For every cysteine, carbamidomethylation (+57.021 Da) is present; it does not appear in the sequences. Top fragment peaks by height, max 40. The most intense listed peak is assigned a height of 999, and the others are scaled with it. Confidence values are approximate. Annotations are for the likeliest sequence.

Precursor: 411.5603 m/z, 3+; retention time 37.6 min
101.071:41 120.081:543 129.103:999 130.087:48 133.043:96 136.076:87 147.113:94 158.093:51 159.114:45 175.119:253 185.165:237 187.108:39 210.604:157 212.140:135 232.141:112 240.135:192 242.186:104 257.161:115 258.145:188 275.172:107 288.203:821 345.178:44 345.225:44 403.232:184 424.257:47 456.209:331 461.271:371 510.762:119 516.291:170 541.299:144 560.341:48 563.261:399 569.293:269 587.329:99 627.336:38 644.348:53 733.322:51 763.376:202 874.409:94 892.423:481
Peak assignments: 175.119 y1+ +R | 288.203 y2+ +L | 403.232 y3+ +D | 563.261 y4+ +C | 763.376 y6+ +SI | 892.423 y7+ +E | 510.762 y8++ +K | 158.093 y1-NH3+ | 874.409 y7-H2O+ | 185.165 a2+ | 345.178 int. KES | 133.043 immonium C(cam)
Candidate sequences:
  VLKESICDLR, very strong
Calculated mass: 1231.6595 Da | Precursor mass error: -0.3 ppm | Bond coverage: 7 of 9 | Protein match: Cysteine desulfurase (iscS1, Q189U9) | Location: 368-377 | Protein's organism: Clostridioides difficile | Observed mass: 1231.659 Da | Order not fixed by the main ion series: V1-L2, S5-I6

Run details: Sample origin: Clostridioides difficile 630. Protease for the digest: trypsin. Precursors were fragmented using HCD; instrument: Q Exactive HF.